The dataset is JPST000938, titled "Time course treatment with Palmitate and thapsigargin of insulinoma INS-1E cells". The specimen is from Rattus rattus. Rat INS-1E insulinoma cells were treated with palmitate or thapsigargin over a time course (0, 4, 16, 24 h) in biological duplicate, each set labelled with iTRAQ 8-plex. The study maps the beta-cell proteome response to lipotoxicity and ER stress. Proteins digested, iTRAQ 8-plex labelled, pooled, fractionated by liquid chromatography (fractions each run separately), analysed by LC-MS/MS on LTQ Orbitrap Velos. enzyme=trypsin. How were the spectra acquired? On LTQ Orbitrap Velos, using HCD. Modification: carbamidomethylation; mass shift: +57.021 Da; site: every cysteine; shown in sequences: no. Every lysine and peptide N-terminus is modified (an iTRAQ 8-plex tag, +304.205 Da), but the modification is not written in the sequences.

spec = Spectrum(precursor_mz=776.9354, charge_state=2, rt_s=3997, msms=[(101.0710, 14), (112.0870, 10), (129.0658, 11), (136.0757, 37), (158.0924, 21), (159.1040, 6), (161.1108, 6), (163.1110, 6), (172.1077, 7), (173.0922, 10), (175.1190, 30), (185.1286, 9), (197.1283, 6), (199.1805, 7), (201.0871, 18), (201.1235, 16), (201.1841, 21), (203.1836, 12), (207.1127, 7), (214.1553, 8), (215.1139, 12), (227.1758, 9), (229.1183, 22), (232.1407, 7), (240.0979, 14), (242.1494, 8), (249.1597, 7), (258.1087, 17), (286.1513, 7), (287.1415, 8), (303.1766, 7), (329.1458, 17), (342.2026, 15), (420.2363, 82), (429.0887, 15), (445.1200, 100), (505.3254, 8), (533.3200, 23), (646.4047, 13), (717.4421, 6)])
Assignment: DLLAEQLYAGR, 0.99
Formula: C62[13C]7H113N18[15N]O21
Explained intensity: 44%
Residues whose order the peaks leave open: E5-Y8
Fragment assignments:
420.2363 → b(1)
136.0757 → imm Y
175.1190 → y(1)
533.3200 → b(2)
158.0924 → y(1)-NH3
329.1458 → int AEQ
101.0710 → imm Q
646.4047 → b(3)
215.1139 → y(2)-NH3
112.0870 → imm R-NH3
505.3254 → a(2)
286.1513 → y(3)-NH3
303.1766 → y(3)
232.1407 → y(2)
717.4421 → b(4)